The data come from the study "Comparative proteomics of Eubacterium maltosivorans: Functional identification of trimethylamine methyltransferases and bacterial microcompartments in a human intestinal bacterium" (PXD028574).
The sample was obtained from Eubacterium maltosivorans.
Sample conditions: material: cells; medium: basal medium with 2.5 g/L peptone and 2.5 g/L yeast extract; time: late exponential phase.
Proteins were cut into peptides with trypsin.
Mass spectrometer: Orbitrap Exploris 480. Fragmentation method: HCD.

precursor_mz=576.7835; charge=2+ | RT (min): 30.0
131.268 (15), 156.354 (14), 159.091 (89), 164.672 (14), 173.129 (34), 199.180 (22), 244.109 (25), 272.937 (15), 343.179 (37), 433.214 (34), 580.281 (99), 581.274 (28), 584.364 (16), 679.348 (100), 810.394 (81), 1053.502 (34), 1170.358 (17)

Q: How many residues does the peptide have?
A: It has 10 residues.

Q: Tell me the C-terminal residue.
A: Arginine, written R.

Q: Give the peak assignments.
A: imm(W) 159.091; internal GW 244.109; b3 343.179; y4 433.214; y5 580.281; y6 679.348; y7 810.394; y9 1053.502

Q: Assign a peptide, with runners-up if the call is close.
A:
- VGWMVFSGNR (0.99)

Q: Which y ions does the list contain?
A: y4, y5, y6, y7 and y9.